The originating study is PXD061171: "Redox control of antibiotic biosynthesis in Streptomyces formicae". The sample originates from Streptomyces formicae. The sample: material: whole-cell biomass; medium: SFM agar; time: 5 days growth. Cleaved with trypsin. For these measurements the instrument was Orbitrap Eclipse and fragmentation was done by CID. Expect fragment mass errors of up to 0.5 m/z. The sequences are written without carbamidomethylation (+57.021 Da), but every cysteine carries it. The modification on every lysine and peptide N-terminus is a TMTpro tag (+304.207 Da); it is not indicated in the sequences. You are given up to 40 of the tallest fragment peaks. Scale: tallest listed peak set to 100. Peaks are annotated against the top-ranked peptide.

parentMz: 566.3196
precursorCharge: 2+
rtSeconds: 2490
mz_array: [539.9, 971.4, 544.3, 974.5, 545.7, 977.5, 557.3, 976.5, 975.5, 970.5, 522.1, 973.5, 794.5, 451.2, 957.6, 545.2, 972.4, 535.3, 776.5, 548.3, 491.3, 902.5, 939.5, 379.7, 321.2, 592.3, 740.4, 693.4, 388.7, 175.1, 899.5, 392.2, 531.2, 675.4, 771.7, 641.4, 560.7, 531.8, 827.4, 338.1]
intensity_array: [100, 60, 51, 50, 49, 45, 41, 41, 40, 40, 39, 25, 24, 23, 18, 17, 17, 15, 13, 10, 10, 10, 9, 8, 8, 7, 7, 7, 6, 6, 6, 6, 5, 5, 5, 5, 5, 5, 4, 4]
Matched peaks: y1 +R 175.1; y2 +Y 338.1; y5 +TTT 641.4; y6 +V 740.4; b1 +S 392.2; b2 +V 491.3; b3 +T 592.3; b4 +T 693.4; b5 +T 794.5; b6 +Y 957.6; b4-18 675.4; b5-18 776.5; b6-18 939.5; parent-18^2 557.3
Ranked matches:
1. SVTTTYR	secure
Mods: only the fixed ones; Chemical formula: C43[13C]7H83N11[15N]2O16; Precursor mass error: -0.9 ppm; Explained intensity: 19%; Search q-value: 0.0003; Source protein: SAM-dependent methyltransferase (KY5_0678, A0A291Q2J1); Observed mass: 1130.625 Da; Stretches of unproven order: none